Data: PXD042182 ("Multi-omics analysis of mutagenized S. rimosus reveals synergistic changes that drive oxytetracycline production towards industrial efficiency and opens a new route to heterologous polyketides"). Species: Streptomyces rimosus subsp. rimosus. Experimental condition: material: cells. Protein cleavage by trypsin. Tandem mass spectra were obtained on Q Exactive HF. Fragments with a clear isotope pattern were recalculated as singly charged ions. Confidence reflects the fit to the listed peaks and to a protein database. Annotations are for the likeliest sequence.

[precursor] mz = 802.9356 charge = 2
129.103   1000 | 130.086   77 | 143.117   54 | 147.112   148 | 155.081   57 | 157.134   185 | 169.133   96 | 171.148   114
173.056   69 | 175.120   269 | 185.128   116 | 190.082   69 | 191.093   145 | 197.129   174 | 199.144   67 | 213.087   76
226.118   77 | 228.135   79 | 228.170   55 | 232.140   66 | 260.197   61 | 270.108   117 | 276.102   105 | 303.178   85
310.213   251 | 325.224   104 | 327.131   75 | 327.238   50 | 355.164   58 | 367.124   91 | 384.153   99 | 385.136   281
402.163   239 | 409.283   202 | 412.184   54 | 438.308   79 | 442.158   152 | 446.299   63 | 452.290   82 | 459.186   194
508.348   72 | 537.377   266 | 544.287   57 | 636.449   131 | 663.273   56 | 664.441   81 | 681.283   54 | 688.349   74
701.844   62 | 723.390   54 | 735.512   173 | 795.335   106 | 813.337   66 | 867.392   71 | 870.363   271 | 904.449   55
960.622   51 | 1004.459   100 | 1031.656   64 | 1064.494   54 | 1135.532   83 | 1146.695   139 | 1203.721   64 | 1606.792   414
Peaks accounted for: 385.136 (y4-NH3); 870.363 (y10); 310.213 (b3-NH3); 402.163 (y4); 409.283 (int(PVLV)); 459.186 (y5); 735.512 (b7); 442.158 (y5-NH3); 1146.695 (b12); 636.449 (b6); 270.108 (int(DGP)); 171.148 (a2); 795.335 (y9-H2O); 325.224 (int(VKP)); 384.153 (y4-H2O); 438.308 (int(KPVL)); 226.118 (int(GPA)); 327.131 (int(PDN)); 190.082 (y2); 173.056 (y2-NH3); 199.144 (b2); 813.337 (y9); 1203.721 (b13); 1031.656 (b11); 355.164 (int(PAAD)); 412.184 (int(PAADG)); 1064.494 (y12-H2O); 960.622 (b10); 327.238 (b3)
ID: VVKPVLVGPAADGPDNG, firm
Chemical formula: C71H117N19O23; Theoretical neutral mass: 1603.8570 Da; Intensity explained: 43%; Bonds covered: 10 of 16; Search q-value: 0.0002; From protein: Aryl-alcohol dehydrogenase (xylB4, A0ABY3ZIM0); Measured neutral mass: 1603.857 Da; Residues the ladder does not order: P4-L6, P9-A10, P14-D15, N16-G17